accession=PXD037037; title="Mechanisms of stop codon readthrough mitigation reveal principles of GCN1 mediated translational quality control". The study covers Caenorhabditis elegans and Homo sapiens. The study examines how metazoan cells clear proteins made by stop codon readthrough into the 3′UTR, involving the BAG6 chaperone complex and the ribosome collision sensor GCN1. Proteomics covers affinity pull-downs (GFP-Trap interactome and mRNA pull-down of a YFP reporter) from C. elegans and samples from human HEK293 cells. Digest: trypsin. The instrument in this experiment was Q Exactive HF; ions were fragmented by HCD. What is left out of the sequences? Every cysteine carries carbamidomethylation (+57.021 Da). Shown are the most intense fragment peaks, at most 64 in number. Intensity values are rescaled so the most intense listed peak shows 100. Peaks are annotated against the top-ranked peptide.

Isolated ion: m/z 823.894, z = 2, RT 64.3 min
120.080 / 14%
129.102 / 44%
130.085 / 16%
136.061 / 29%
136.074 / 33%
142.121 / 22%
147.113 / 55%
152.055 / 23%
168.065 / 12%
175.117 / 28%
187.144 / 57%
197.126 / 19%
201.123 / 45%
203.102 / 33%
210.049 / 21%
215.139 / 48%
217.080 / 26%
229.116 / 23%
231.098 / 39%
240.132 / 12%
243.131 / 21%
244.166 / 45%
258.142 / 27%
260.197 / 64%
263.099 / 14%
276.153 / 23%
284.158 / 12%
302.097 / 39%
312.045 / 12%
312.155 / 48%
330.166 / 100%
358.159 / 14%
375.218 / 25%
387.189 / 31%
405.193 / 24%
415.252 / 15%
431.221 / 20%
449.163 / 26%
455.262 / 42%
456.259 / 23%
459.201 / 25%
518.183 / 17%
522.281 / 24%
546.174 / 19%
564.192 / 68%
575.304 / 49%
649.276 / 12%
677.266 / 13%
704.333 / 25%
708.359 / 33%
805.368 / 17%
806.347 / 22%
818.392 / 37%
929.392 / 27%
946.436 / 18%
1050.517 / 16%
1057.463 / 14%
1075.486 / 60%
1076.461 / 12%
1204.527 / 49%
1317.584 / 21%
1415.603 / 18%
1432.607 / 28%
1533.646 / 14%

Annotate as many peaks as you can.
| m/z | ion |
|---|---|
| 129.10 | y1-H2O |
| 130.09 | y1-NH3 |
| 147.11 | y1 |
| 187.14 | a2 |
| 197.13 | b2-H2O |
| 215.14 | b2 |
| 258.14 | y2-H2O |
| 276.15 | y2 |
| 312.16 | b3-H2O |
| 330.17 | b3 |
| 358.16 | internal DLE |
| 387.19 | y3-H2O |
| 405.19 | y3 |
| 575.30 | y5 |
| 704.33 | y6 |
| 818.39 | y7 |
| 946.44 | y8 |
| 1057.46 | y9-H2O |
| 1075.49 | y9 |
| 1204.53 | y10 |
| 1415.60 | y12-NH3 |

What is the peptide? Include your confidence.
#1 ITDLEEQNEGLEEK [almost certain, 99%]

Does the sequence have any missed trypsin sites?
None were missed.

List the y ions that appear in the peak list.
y1, y2, y3, y5, y6, y7, y8, y9 and y10.